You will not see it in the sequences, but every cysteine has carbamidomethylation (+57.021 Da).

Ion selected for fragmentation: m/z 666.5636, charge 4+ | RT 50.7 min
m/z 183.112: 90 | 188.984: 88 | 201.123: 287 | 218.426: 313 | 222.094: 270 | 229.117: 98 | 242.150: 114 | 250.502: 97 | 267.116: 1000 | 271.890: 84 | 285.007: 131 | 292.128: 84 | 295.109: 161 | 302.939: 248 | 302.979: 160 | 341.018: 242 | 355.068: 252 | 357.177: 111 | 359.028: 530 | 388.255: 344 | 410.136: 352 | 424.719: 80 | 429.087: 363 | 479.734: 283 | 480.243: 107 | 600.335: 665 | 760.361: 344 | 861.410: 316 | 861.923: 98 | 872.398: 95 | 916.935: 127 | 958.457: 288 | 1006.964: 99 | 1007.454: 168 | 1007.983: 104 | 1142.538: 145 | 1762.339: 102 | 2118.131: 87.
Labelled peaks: [(201.123, "y2-NH3"), (229.117, "internal DL"), (242.150, "internal LQ"), (267.116, "a2"), (292.128, "internal QY"), (295.109, "b2"), (357.177, "internal DLQ"), (388.255, "y4"), (410.136, "b3"), (479.734, "y9++"), (600.335, "y6"), (760.361, "y7"), (861.410, "y8"), (916.935, "y18-NH3++"), (958.457, "y9"), (1006.964, "y19++"), (1142.538, "y11")]
Peptide candidates: {"MYDLQYQGGHKEAPSPTCPDLGAK": "very likely, 90%"}
Mods: only the fixed ones | Formula: C115H175N31O38S2 | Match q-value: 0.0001 | Taxon: Homo sapiens | Residues the ladder does not order: M1-Y2, L4-Q5, Y6-A13, P14-S15, P19-D20, L21-K24

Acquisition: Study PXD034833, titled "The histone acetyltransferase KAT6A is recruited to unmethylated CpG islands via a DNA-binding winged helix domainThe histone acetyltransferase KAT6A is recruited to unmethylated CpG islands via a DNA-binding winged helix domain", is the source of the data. The sample under study is from Homo sapiens. Sample details: strain: HEK293; material: cells; extract: FLAG immunoprecipitation. Protein cleavage by trypsin. Mass spectrometer: Q Exactive HF. Fragmentation method: HCD.